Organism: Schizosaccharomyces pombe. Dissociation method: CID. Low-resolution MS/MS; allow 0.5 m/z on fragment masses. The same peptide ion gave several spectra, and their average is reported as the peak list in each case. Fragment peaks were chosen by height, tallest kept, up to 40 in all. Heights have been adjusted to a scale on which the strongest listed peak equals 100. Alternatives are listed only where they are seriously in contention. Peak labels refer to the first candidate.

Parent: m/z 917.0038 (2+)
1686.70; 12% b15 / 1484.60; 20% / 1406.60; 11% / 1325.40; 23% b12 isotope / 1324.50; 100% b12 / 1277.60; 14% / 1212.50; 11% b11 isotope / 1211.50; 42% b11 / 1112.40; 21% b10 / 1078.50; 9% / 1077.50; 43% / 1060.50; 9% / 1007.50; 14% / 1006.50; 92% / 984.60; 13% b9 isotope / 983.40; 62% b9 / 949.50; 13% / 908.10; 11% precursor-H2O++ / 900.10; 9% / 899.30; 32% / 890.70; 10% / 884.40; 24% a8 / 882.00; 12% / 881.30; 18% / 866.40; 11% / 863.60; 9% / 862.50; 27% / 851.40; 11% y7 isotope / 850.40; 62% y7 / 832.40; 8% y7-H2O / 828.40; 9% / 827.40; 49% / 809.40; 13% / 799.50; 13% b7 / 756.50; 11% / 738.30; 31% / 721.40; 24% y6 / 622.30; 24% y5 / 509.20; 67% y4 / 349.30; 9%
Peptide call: IQSLLDELAEVLFQSK
Posterior probability: 90%
Mods: none
Theoretical neutral mass: 1831.9931 Da
Matched intensity: 53%
Cleavages seen: 6 of 15
Source protein: Uncharacterized protein C1685.04 (SPBC1685.04, O74324)
Location: 56-71